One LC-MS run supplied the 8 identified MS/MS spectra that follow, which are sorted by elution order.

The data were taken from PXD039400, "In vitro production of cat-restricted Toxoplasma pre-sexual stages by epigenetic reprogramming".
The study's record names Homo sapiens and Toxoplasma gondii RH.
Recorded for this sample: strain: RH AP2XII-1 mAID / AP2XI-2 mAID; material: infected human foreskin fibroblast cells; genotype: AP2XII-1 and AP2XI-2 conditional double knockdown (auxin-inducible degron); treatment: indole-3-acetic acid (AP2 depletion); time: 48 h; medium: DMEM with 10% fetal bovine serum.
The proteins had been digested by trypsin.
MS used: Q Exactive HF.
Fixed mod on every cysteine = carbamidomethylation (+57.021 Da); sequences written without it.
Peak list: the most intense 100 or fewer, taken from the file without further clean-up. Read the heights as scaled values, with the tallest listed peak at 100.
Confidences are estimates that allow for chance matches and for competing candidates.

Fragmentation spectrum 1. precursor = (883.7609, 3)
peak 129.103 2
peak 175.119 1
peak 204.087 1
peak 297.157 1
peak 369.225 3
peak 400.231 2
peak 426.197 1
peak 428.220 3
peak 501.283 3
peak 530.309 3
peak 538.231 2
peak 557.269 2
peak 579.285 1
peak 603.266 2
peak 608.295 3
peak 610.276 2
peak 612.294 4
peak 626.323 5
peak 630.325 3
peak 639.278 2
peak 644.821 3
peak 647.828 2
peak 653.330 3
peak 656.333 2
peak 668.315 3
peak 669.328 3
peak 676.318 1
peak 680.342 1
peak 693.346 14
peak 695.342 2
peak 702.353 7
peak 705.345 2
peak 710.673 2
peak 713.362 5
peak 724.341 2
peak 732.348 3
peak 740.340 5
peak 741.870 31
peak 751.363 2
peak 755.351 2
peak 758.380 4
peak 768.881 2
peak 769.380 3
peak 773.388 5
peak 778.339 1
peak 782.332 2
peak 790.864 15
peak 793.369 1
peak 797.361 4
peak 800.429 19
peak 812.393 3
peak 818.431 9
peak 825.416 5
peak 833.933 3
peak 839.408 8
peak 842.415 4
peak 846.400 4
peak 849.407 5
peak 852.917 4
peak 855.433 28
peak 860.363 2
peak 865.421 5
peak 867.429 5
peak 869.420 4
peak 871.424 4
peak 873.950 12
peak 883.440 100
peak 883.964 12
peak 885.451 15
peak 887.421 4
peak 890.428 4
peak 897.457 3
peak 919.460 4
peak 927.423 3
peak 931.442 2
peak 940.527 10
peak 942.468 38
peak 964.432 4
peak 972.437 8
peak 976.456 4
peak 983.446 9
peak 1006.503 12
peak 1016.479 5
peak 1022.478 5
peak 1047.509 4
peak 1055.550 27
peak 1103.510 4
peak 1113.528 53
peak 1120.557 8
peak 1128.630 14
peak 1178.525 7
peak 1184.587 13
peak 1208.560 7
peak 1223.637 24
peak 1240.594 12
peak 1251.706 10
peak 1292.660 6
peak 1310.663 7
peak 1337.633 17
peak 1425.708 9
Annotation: [(942.468, "y8"), (855.433, "y7"), (1055.550, "y9"), (1184.587, "y10"), (983.446, "b10"), (1208.560, "b12"), (797.361, "b15²⁺"), (758.380, "y6"), (428.220, "y7²⁺"), (630.325, "y5"), (501.283, "y4"), (400.231, "y3"), (647.828, "y11-H2O²⁺"), (175.119, "y1")]
Candidate peptides:
1) SGVTGESLHDPQQQEISPQETPQR via the M+1 peak, 90%

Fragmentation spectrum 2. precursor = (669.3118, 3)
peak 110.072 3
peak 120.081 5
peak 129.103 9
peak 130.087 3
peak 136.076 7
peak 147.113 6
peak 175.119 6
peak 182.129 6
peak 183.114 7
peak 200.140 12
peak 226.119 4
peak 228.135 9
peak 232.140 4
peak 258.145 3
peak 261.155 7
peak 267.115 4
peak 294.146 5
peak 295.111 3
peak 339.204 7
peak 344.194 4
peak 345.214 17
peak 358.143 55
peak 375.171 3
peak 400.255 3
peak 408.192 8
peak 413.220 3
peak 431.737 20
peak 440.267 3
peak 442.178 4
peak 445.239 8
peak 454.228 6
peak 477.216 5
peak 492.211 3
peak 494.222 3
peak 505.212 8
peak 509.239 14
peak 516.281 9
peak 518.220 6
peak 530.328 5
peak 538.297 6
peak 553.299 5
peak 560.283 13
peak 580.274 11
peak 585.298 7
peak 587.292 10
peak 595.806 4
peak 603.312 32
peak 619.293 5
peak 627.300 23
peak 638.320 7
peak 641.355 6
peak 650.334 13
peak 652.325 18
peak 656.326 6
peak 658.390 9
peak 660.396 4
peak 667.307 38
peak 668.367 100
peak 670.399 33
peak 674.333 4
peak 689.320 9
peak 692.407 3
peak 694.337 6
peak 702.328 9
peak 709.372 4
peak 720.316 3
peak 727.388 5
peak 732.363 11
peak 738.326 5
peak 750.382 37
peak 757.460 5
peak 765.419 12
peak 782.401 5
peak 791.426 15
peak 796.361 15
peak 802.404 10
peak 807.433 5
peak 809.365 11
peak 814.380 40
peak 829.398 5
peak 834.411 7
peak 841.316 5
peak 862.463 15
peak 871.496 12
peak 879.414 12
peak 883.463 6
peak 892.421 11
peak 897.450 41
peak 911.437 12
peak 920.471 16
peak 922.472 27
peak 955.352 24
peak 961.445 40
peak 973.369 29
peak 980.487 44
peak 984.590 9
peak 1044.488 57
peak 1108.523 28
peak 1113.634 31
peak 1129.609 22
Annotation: [(973.369, "b8"), (955.352, "b8-H2O"), (1129.609, "y10-H2O"), (345.214, "y3"), (920.471, "y8"), (791.426, "y7"), (129.103, "y1-H2O"), (136.076, "imm(Y)"), (147.113, "y1"), (841.316, "b7-H2O"), (660.396, "y6"), (110.072, "imm(H)"), (130.087, "y1-NH3")]
Candidate peptides:
1) EQEHYGDNIEMTTLPTK, 90%
Likely co-fragmented peptide: QVM[Oxidation]FFSATM[Oxidation]NK (2+, m/z 668.31): b2 228.135, y2 261.155, b3 375.171, y3 408.192, y4 509.239, y5 580.274, y6 667.307, y7 814.380, y8 961.445

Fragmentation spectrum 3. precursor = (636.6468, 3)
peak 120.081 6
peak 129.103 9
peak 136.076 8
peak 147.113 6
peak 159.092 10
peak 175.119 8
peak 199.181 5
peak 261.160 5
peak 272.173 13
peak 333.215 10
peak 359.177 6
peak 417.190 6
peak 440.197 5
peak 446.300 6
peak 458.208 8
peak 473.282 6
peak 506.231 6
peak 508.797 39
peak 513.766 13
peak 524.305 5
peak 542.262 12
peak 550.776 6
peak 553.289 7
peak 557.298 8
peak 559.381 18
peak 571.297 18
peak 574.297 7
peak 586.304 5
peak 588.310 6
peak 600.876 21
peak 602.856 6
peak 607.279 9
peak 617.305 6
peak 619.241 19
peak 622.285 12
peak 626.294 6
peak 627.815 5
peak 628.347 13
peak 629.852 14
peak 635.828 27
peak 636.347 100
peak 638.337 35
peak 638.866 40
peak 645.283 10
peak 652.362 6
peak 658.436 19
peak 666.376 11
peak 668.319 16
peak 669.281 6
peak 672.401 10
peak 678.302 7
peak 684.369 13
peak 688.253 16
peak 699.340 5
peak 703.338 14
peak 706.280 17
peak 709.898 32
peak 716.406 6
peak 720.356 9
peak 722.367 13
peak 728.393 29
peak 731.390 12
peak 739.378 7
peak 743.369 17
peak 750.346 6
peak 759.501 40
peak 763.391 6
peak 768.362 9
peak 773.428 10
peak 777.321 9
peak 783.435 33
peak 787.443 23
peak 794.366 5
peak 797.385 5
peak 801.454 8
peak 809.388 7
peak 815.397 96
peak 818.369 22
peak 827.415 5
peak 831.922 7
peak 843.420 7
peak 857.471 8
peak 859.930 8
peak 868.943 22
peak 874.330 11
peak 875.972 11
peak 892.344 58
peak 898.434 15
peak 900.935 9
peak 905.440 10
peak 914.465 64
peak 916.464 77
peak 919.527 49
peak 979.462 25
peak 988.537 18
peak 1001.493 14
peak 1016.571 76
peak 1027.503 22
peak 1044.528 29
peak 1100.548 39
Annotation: [(1016.571, "y9"), (892.344, "b9"), (919.527, "y8"), (759.501, "y7"), (508.797, "y9²⁺"), (619.241, "b6"), (559.381, "y5"), (706.280, "b7"), (874.330, "b9-H2O"), (333.215, "y3"), (777.321, "b8"), (129.103, "y1-H2O"), (557.298, "y10-H2O²⁺"), (458.208, "PCTV internal"), (446.300, "y4"), (147.113, "y1"), (417.190, "b4")]
Candidate peptides:
1) CKGASDSADPCTVLISVK, 99%

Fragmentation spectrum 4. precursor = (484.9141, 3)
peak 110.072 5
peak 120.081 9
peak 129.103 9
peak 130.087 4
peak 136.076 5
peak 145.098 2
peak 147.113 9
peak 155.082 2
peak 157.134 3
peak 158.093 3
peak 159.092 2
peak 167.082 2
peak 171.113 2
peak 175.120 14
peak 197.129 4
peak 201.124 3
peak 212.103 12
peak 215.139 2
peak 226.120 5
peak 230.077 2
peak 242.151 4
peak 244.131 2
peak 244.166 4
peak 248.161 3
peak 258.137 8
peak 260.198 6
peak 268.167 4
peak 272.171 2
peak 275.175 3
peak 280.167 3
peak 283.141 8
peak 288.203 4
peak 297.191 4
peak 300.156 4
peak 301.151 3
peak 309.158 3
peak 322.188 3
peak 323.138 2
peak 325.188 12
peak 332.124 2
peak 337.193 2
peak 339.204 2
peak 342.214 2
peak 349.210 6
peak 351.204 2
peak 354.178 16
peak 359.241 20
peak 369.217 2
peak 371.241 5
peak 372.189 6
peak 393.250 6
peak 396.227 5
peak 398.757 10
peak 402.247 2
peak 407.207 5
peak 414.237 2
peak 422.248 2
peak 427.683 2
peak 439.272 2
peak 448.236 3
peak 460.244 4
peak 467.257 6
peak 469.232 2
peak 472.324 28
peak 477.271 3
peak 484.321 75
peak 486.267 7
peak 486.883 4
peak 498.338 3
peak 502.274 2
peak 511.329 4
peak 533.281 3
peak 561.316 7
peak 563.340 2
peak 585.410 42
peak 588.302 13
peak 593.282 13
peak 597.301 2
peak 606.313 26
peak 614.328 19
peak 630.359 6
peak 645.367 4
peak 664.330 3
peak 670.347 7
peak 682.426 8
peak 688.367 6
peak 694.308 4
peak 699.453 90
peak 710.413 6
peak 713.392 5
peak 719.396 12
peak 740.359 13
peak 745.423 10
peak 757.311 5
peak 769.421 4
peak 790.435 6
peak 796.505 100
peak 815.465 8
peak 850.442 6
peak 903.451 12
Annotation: [(606.313, "y5"), (588.302, "y5-H2O"), (719.396, "y6"), (129.103, "y1-H2O"), (147.113, "y1"), (120.081, "imm(F)"), (349.210, "y3"), (790.435, "y7"), (130.087, "y1-NH3"), (460.244, "y8²⁺"), (300.156, "b3"), (248.161, "y2"), (477.271, "y4"), (171.113, "b2")]
Candidate peptides:
1) LGEFSEAIEQTTK, 90%

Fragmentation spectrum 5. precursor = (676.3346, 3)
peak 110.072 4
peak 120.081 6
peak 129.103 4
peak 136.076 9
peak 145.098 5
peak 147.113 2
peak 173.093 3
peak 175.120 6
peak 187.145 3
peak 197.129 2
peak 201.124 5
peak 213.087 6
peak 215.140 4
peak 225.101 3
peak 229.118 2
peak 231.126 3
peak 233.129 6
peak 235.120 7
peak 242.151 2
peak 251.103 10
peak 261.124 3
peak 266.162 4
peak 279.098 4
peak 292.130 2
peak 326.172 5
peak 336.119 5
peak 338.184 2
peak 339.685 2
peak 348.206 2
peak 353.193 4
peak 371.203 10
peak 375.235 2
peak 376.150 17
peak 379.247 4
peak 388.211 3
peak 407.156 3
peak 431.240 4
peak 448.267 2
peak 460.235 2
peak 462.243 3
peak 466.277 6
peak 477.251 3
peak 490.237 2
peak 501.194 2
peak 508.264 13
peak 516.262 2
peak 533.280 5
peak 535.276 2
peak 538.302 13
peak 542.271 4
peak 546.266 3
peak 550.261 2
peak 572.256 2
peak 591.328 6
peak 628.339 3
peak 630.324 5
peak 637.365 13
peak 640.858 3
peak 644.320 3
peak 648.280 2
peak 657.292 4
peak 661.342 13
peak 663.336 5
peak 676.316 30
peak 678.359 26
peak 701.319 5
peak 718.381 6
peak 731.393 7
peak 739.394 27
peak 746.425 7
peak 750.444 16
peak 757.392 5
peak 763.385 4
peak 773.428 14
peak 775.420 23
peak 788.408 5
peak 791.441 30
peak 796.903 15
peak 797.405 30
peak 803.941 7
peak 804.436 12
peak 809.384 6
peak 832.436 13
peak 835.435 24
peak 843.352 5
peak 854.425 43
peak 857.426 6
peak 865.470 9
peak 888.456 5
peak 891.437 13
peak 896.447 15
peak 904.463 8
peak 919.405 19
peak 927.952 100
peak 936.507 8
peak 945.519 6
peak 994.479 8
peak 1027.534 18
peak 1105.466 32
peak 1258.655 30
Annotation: [(927.952, "y16²⁺"), (854.425, "y15²⁺"), (739.394, "y13²⁺"), (750.444, "y6"), (796.903, "y14²⁺"), (538.302, "y4"), (637.365, "y5"), (136.076, "imm(Y)"), (865.470, "y7"), (936.507, "y8"), (175.120, "y1"), (120.081, "imm(F)"), (145.098, "a2"), (173.093, "b2"), (375.235, "y3")]
Candidate peptides:
1) TAFDDAARQDADLVYSLR, 99%

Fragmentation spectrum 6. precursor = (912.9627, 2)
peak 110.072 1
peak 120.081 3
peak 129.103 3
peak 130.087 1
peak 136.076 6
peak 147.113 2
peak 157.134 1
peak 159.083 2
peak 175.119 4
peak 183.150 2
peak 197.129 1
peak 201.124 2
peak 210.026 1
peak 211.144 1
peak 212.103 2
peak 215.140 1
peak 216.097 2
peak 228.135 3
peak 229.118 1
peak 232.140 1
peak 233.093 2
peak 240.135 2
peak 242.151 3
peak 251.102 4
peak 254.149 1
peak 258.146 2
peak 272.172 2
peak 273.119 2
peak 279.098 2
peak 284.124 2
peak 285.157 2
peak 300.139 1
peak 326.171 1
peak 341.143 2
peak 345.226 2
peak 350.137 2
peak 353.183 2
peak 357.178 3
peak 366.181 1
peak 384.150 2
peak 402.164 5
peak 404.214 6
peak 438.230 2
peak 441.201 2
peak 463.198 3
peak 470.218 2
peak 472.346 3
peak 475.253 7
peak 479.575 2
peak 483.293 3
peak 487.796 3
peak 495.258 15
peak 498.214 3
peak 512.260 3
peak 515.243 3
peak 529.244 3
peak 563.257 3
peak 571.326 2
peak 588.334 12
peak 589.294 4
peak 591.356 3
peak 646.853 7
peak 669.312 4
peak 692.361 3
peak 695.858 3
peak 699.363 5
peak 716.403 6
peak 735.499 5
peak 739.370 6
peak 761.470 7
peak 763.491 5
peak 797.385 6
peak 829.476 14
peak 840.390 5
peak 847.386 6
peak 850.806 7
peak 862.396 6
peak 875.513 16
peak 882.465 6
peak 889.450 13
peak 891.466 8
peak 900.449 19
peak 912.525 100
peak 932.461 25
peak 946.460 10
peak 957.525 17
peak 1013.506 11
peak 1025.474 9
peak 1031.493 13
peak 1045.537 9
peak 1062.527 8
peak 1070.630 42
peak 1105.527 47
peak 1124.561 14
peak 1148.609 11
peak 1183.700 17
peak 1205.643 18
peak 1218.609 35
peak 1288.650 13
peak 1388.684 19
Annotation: [(1205.643, "y11"), (875.513, "y8"), (761.470, "y7"), (136.076, "imm(Y)"), (251.102, "a2"), (175.119, "y1"), (591.356, "y5"), (120.081, "imm(F)"), (345.226, "y3"), (279.098, "b2"), (232.140, "y2")]
Candidate peptides:
1) DYINNGCINGLFVLGR, 90%
Likely co-fragmented peptide: SANELQLLQLQLAGAEK (2+, m/z 913.51): y1 147.113, b3 273.119, b4 402.164, y4 404.214, y5 475.253, y6 588.334, y8 829.476, y11 1183.700

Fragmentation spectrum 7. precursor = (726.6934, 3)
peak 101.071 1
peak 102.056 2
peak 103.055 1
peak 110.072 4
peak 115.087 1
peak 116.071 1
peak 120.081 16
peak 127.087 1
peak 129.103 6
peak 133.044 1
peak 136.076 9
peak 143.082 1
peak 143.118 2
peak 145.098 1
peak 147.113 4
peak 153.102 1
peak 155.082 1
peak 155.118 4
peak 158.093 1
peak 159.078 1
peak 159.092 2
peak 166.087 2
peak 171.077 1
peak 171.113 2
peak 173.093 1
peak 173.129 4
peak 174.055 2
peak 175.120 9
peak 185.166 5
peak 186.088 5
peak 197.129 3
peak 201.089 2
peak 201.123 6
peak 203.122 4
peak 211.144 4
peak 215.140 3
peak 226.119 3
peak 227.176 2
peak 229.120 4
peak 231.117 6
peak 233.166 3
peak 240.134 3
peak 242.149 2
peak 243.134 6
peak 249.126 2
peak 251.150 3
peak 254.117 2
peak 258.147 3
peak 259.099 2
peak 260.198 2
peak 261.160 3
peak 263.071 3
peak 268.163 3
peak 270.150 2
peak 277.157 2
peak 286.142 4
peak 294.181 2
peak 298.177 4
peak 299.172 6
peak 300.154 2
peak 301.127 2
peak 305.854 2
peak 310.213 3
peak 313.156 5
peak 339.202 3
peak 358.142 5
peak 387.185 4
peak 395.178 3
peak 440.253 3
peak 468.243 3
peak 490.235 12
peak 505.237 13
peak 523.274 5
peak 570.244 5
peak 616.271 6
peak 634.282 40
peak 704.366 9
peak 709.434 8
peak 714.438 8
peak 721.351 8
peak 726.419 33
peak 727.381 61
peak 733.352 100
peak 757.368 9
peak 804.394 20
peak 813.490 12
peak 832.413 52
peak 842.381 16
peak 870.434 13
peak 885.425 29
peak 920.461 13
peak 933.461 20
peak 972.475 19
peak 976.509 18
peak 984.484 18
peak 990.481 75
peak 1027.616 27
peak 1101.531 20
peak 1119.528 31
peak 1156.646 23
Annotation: [(733.352, "y6"), (990.481, "y9"), (832.413, "y7"), (634.282, "y5"), (1119.528, "y10"), (1101.531, "y10-H2O"), (933.461, "y8"), (972.475, "y9-H2O"), (505.237, "y4"), (175.120, "y1"), (231.117, "b2"), (201.123, "VT internal"), (616.271, "y5-H2O"), (203.122, "a2"), (173.129, "VT-CO internal"), (387.185, "EGTV internal"), (229.120, "VE internal"), (258.147, "GTV internal"), (197.129, "TL-H2O internal"), (215.140, "TL internal"), (240.134, "GTV-H2O internal"), (102.056, "imm(E)"), (201.089, "EA internal"), (173.093, "EA-CO internal"), (158.093, "y1-NH3"), (159.078, "GT internal")]
Candidate peptides:
1) VMVTTLVDEAEGTVVENSER, 90%

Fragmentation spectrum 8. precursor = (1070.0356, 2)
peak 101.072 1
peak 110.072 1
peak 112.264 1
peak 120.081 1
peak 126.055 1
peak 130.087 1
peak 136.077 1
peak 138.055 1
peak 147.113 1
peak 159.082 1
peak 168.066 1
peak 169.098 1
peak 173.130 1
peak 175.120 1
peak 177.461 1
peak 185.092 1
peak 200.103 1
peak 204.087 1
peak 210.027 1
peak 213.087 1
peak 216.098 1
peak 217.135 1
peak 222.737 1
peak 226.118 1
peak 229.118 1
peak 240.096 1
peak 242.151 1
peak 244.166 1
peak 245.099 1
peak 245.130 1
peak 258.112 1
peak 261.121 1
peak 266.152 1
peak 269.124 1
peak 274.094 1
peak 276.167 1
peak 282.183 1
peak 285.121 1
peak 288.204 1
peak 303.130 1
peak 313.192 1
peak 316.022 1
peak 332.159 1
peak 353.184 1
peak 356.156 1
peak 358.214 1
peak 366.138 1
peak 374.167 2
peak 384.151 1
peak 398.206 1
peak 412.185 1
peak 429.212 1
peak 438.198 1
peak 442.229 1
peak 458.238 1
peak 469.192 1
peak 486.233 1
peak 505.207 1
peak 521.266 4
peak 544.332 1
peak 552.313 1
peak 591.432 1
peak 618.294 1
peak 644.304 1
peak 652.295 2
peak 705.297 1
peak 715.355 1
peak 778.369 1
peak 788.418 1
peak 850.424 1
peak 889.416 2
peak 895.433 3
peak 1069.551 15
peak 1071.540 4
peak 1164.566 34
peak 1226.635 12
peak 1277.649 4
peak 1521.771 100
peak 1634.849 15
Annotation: [(1521.771, "y15"), (1164.566, "y12"), (1634.849, "y16"), (1277.649, "y13"), (521.266, "y5"), (374.167, "b4"), (778.369, "y8"), (505.207, "b5"), (458.238, "PAFAA internal"), (618.294, "b6"), (356.156, "b4-H2O"), (245.130, "ML internal"), (358.214, "LPF internal"), (303.130, "b3"), (120.081, "imm(F)"), (175.120, "y1"), (285.121, "b3-H2O"), (217.135, "ML-CO internal"), (200.103, "QA internal"), (169.098, "PA internal"), (276.167, "y2"), (282.183, "LPA internal"), (101.072, "imm(Q)"), (216.098, "SQ internal")]
Candidate peptides:
1) SSQAMLPFLPAFAAADSASTR, 90%